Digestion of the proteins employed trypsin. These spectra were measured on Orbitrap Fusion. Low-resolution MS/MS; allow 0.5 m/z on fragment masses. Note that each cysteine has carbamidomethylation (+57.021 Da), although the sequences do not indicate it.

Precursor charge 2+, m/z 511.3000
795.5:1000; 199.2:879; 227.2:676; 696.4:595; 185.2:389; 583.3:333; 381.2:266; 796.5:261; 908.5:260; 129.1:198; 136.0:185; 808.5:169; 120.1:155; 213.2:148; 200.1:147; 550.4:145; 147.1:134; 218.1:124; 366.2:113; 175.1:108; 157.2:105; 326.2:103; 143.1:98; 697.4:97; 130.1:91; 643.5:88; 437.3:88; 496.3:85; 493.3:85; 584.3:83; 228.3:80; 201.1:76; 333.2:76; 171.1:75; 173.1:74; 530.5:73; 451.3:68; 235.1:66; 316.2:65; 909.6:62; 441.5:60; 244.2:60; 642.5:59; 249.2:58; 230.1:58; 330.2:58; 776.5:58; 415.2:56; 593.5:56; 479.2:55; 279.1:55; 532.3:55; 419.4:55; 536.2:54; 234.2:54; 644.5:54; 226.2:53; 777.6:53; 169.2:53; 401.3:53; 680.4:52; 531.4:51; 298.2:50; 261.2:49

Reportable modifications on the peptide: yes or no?
None.

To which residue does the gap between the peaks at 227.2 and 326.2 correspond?
It works out to 99.0, which fits valine (V) (residue mass 99.1).

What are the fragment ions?
m/z 147.1: y1
m/z 218.1: y2
m/z 381.2: y3
m/z 496.3: y4
m/z 583.3: y5
m/z 696.4: y6
m/z 795.5: y7
m/z 908.5: y8
m/z 227.2: b2
m/z 326.2: b3
m/z 129.1: y1-H2O
m/z 479.2: y4-NH3
m/z 199.2: a2
m/z 298.2: a3
m/z 776.5: a7
m/z 136.0: immonium Y
m/z 584.3: y5 isotope
m/z 697.4: y6 isotope
m/z 796.5: y7 isotope
m/z 909.6: y8 isotope

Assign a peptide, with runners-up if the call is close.
ILVLSDYAK (99%)

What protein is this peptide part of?
Uncharacterized sugar kinase BU060 (BU060, P57168), residues 146 to 154.

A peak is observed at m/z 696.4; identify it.
The signal at m/z 696.4 is annotated y6: the last 6 residues (LSDYAK), charge 1+.

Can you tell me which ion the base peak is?
The signal at m/z 795.5 corresponds to y7, namely the last 7 residues (VLSDYAK), charge 1+.

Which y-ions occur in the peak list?
y1, y2, y3, y4, y5, y6, y7 and y8.